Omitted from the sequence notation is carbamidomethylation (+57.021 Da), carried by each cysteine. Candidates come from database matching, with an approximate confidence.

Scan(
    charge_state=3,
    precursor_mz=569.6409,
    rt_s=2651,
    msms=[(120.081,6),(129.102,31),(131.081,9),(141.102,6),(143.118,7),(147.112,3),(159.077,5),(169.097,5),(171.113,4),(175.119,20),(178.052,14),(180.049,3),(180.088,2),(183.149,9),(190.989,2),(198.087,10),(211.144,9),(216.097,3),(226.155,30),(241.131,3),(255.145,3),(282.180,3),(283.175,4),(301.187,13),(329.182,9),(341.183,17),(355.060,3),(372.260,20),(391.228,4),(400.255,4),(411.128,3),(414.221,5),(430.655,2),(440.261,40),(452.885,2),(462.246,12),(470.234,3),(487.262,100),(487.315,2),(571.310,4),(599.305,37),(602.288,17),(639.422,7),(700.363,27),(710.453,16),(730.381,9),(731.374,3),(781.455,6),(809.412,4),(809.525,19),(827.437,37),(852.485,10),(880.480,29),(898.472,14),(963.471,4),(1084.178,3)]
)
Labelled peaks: y_1+ +R (175.119) | y_4+ +PSQ (487.262) | y_5+ +D (602.288) | y_6+ +K (730.381) | y_7+ +P (827.437) | y_7++ (414.221) | y_8+ +A (898.472) | b_2+ +SA (159.077) | b_4+ +FR (462.246) | b_5+ +H (599.305) | b_8+ +PLA (880.480) | y_4-NH3+ (470.234) | a_2+ (131.081) | a_5+ (571.310) | a_8+ (852.485) | int. AP-CO (141.102) | int. AP (169.097) | int. PL-CO (183.149) | int. SQ-H2O (198.087) | int. PL (211.144) | int. SQ (216.097) | int. PK (226.155) | int. PLA (282.180) | int. PKD (341.183) | F immonium (120.081)
Interpretation: SAFRHPLAPKDPSQR
Match probability: 0.99
Elemental formula: C75H119N25O21
Monoisotopic mass: 1705.9012 Da
Mass error: -0.2 ppm
Intensity explained: 61%
Taxon: Leishmania tarentolae

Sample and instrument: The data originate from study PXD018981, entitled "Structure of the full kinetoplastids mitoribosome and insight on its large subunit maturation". Organisms in this study: Leishmania tarentolae and Trypanosoma cruzi cruzi. enzyme=trypsin. The fragmentation method was HCD, and the measurements were made on Q Exactive.